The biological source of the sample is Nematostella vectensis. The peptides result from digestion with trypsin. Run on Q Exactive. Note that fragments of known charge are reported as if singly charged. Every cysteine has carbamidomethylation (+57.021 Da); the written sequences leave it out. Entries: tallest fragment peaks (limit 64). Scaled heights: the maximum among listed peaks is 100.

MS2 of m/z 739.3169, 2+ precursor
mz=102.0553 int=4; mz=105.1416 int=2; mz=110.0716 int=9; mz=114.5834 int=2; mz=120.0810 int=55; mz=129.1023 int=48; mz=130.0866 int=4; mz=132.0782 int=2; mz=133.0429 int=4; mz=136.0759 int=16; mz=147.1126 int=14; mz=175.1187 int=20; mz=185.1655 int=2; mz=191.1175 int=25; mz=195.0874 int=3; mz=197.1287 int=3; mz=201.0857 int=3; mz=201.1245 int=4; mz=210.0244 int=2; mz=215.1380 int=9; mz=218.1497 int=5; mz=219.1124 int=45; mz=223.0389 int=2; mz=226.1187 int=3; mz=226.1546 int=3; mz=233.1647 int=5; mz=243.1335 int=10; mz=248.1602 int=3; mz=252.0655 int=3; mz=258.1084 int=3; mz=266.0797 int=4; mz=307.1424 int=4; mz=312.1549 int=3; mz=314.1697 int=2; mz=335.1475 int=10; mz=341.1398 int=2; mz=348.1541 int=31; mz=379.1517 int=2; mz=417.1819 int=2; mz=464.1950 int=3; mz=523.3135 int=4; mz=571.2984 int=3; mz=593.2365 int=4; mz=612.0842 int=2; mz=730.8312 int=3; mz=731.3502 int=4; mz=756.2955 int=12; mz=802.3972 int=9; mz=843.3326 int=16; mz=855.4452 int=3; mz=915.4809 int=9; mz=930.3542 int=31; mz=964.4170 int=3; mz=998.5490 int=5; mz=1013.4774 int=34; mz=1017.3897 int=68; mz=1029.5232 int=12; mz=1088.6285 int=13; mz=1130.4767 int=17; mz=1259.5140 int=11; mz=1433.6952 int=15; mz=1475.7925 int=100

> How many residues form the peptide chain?
Length: 12 residues.

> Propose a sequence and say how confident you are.
FAELSSSYEECR [near certain]

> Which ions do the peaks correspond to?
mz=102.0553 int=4 imm. E; mz=105.1416 int=2 none; mz=110.0716 int=9 none; mz=114.5834 int=2 none; mz=120.0810 int=55 imm. F; mz=129.1023 int=48 none; mz=130.0866 int=4 none; mz=132.0782 int=2 none; mz=133.0429 int=4 imm. C(cam); mz=136.0759 int=16 imm. Y; mz=147.1126 int=14 none; mz=175.1187 int=20 y1; mz=185.1655 int=2 none; mz=191.1175 int=25 a2; mz=195.0874 int=3 none; mz=197.1287 int=3 none; mz=201.0857 int=3 internal-AE; mz=201.1245 int=4 internal-LS; mz=210.0244 int=2 none; mz=215.1380 int=9 internal-EL-CO; mz=218.1497 int=5 none; mz=219.1124 int=45 b2; mz=223.0389 int=2 none; mz=226.1187 int=3 none; mz=226.1546 int=3 none; mz=233.1647 int=5 none; mz=243.1335 int=10 internal-EL; mz=248.1602 int=3 none; mz=252.0655 int=3 none; mz=258.1084 int=3 none; mz=266.0797 int=4 none; mz=307.1424 int=4 none; mz=312.1549 int=3 none; mz=314.1697 int=2 internal-AEL; mz=335.1475 int=10 y2; mz=341.1398 int=2 none; mz=348.1541 int=31 b3; mz=379.1517 int=2 none; mz=417.1819 int=2 none; mz=464.1950 int=3 y3; mz=523.3135 int=4 none; mz=571.2984 int=3 none; mz=593.2365 int=4 y4; mz=612.0842 int=2 none; mz=730.8312 int=3 none; mz=731.3502 int=4 none; mz=756.2955 int=12 y5; mz=802.3972 int=9 none; mz=843.3326 int=16 y6; mz=855.4452 int=3 none; mz=915.4809 int=9 none; mz=930.3542 int=31 y7; mz=964.4170 int=3 none; mz=998.5490 int=5 none; mz=1013.4774 int=34 none; mz=1017.3897 int=68 y8; mz=1029.5232 int=12 none; mz=1088.6285 int=13 none; mz=1130.4767 int=17 y9; mz=1259.5140 int=11 y10; mz=1433.6952 int=15 none; mz=1475.7925 int=100 none

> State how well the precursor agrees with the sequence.
Compared with the calculated m/z (739.3168), the error amounts to +0.1 ppm.

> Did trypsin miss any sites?
Missed sites: 0.

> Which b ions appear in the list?
b2 and b3.